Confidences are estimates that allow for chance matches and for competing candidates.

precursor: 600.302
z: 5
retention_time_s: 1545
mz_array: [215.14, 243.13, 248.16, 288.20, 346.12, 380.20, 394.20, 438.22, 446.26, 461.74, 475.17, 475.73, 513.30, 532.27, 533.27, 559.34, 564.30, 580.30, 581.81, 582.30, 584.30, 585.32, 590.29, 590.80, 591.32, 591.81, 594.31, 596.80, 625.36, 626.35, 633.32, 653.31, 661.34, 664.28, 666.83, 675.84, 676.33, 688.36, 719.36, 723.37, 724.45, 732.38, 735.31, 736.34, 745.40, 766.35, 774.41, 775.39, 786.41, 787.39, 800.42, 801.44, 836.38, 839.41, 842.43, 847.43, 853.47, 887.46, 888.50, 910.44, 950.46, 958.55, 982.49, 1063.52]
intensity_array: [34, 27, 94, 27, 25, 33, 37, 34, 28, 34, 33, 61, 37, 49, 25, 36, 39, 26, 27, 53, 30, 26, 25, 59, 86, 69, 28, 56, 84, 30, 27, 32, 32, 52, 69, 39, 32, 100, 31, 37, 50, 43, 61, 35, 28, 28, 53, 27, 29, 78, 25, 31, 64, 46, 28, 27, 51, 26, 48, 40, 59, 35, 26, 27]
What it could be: {"ALNDHHVYLEGTLLKPNM(ox)VTAGHAC(triox)TK": 0.30, "ALNDHHVYLEGTLLKP(ox)NMVTAGHAC(triox)TK": 0.05}
Observed mass: 2996.474 Da
Marked peaks for the first candidate:
248.16 y(2)
664.28 y(6)
735.31 y(7)
836.38 y(8)
787.39 b(7)
394.20 b(7)(2+)
950.46 b(8)
475.73 b(8)(2+)
1063.52 b(9)
532.27 b(9)(2+)
596.80 b(10)(2+)
675.84 b(12)(2+)
732.38 b(13)(2+)
688.36 b(18)(3+)
666.83 b(12)-H2O(2+)
723.37 b(13)-H2O(2+)

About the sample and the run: This one is from Homo sapiens. Conditions of this sample: material: kidney biopsy, formalin-fixed paraffin-embedded; clinical group: focal segmental glomerulosclerosis (children). Proteins were proteolysed with trypsin. MS2 spectra: HCD, acquired on Q Exactive HF.